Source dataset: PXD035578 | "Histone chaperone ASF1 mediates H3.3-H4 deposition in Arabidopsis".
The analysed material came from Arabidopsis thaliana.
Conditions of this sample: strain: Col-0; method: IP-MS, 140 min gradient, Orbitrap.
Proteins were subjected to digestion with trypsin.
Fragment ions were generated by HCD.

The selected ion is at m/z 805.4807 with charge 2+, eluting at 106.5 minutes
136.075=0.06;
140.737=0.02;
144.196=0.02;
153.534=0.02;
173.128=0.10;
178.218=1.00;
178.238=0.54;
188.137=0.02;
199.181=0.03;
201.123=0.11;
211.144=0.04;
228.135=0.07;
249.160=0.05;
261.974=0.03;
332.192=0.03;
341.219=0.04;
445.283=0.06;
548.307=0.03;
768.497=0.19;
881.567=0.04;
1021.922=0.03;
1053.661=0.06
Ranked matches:
* TVVQEATLPLILQGK - 45%
* TVVQEATLPIILQGK - 45%
Observed mass: 1608.947 Da
Assigned peaks, taking the likeliest candidate:
136.075=0.06 = n/a;
140.737=0.02 = n/a;
144.196=0.02 = n/a;
153.534=0.02 = n/a;
173.128=0.10 = a2;
178.218=1.00 = n/a;
178.238=0.54 = n/a;
188.137=0.02 = n/a;
199.181=0.03 = n/a;
201.123=0.11 = b2;
211.144=0.04 = n/a;
228.135=0.07 = n/a;
249.160=0.05 = n/a;
261.974=0.03 = n/a;
332.192=0.03 = y3;
341.219=0.04 = n/a;
445.283=0.06 = n/a;
548.307=0.03 = n/a;
768.497=0.19 = y7;
881.567=0.04 = n/a;
1021.922=0.03 = n/a;
1053.661=0.06 = y10